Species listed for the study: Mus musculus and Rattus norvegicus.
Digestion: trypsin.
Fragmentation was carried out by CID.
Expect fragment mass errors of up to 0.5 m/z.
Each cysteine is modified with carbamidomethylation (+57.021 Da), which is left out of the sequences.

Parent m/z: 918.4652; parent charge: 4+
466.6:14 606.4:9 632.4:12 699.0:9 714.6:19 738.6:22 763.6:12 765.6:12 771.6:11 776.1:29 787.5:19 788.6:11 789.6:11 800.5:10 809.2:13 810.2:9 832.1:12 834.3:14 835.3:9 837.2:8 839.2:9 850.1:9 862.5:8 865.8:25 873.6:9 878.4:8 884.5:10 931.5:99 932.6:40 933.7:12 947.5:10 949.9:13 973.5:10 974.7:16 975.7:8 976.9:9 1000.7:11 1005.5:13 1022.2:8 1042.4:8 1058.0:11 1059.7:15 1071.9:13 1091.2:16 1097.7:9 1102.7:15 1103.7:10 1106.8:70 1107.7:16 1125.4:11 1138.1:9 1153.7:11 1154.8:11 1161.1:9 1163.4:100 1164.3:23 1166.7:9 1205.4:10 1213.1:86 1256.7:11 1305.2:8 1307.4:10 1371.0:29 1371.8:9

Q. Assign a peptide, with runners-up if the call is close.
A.
1) ERDEEQPELSTVEELIKDAIVSTQPAMMVNLR	99%

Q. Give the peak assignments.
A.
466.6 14 none
606.4 9 none
632.4 12 y5
699.0 9 none
714.6 19 none
738.6 22 none
763.6 12 y6
765.6 12 none
771.6 11 none
776.1 29 none
787.5 19 b6
788.6 11 b6 13C
789.6 11 none
800.5 10 none
809.2 13 none
810.2 9 none
832.1 12 none
834.3 14 none
835.3 9 none
837.2 8 none
839.2 9 none
850.1 9 none
862.5 8 none
865.8 25 none
873.6 9 none
878.4 8 none
884.5 10 b7
931.5 99 y8
932.6 40 y8 13C
933.7 12 none
947.5 10 none
949.9 13 none
973.5 10 none
974.7 16 none
975.7 8 none
976.9 9 none
1000.7 11 y18^2
1005.5 13 none
1022.2 8 none
1042.4 8 none
1058.0 11 none
1059.7 15 y9
1071.9 13 none
1091.2 16 none
1097.7 9 none
1102.7 15 none
1103.7 10 none
1106.8 70 b19^2
1107.7 16 none
1125.4 11 none
1138.1 9 none
1153.7 11 none
1154.8 11 none
1161.1 9 none
1163.4 100 b20^2
1164.3 23 none
1166.7 9 none
1205.4 10 none
1213.1 86 b21^2
1256.7 11 none
1305.2 8 none
1307.4 10 none
1371.0 29 b24^2
1371.8 9 none

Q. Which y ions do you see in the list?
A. y5, y6, y8, y9 and y18.